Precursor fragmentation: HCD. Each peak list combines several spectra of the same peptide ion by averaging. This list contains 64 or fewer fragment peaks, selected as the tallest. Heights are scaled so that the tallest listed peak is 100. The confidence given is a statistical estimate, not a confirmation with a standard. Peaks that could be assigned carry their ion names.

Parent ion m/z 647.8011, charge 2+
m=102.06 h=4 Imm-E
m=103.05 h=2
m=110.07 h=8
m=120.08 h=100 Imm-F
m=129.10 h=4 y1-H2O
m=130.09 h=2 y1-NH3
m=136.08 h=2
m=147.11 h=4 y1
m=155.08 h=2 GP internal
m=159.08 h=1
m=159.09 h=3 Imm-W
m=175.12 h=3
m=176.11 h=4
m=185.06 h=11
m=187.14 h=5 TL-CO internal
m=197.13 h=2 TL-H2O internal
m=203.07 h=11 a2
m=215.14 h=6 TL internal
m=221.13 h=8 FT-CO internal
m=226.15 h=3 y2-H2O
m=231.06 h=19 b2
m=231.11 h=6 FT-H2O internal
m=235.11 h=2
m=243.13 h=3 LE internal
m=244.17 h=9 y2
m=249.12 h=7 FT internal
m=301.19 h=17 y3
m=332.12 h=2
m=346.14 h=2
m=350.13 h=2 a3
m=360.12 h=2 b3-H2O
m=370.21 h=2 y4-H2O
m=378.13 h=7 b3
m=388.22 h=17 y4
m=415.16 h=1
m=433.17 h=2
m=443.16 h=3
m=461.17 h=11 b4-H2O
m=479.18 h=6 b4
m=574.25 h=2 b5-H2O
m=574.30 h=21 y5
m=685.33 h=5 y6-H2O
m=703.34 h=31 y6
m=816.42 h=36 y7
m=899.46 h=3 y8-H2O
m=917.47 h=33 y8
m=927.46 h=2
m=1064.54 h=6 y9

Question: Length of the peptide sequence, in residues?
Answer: Peptide length = 11 residues.

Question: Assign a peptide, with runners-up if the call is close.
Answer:
- DDFTLEWSGPK: 99%

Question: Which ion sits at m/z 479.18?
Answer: What appears at m/z 479.18 is b4, namely the first 4 residues (DDFT), charge 1+.

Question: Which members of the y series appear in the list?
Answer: y1, y2, y3, y4, y5, y6, y7, y8 and y9.

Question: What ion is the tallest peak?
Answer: m/z 120.08: Imm-F, the immonium ion of phenylalanine.

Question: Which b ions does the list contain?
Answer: b2, b3 and b4.